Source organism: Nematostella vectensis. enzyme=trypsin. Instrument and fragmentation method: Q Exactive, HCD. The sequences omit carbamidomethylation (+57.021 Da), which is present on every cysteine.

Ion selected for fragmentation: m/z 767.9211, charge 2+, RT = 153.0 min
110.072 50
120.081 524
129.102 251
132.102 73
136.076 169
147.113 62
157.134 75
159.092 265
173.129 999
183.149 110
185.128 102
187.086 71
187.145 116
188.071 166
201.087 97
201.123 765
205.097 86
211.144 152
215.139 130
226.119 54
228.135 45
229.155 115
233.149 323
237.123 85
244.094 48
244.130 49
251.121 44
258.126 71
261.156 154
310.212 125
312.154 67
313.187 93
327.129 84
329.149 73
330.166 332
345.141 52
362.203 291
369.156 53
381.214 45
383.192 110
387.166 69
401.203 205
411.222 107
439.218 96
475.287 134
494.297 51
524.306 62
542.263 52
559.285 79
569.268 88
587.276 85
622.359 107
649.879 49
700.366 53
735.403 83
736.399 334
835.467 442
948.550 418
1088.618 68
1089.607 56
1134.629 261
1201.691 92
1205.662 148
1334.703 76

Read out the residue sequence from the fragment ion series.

From precursor m/z 767.9211 and charge 2+, the neutral mass comes to 1533.828 Da.

The y ladder begins at 19.018 (water plus a proton) and is read from the C-terminus:
y1 147.113: +128.095 = K
y2 261.156: +114.043 = N
y3 362.203: +101.047 = T
y4 475.287: +113.084 = L/I
y5 622.359: +147.072 = F
y6 736.399: +114.040 = N
y7 835.467: +99.068 = V
y8 948.550: +113.083 = L/I
y9 1134.629: +186.079 = W
y10 1205.662: +71.033 = A
y11 1334.703: +129.041 = E
Taking the last y ion from MH+ leaves 200.13 = tentatively L/I + S, or T + V, order unknown

Beginning at a proton (1.007), read the b ions from the N-terminus:
b2 201.123: +200.116 = tentatively L/I + S, or T + V, order unknown
b3 330.166: +129.043 = E
b4 401.203: +71.037 = A
b5 587.276: +186.073 = W
b6 700.366: +113.090 = L/I

What the steps support is [gap 200.116]EAWLVNFLTNK; they leave the rest open. Read L as L or I.

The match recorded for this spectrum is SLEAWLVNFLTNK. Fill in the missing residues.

200.116 Da is SL, whose residues add up to 200.116.
Calculated mass 1533.819 Da; observed 1533.828 Da.

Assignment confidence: fairly high
What each peak is: 147.113 y1 | 261.156 y2 | 362.203 y3 | 475.287 y4 | 622.359 y5 | 736.399 y6 | 835.467 y7 | 948.550 y8 | 1134.629 y9 | 1205.662 y10 | 1334.703 y11 | 201.123 b2 | 330.166 b3 | 401.203 b4 | 587.276 b5 | 700.366 b6 | 129.102 y1-H2O | 244.130 y2-NH3 | 312.154 b3-H2O | 383.192 b4-H2O | 569.268 b5-H2O | 173.129 a2 | 559.285 a5 | 187.145 int LT-CO | 201.087 int EA | 215.139 int LT | 369.156 int EAW-H2O | 387.166 int EAW | 120.081 imm(F) | 159.092 imm(W)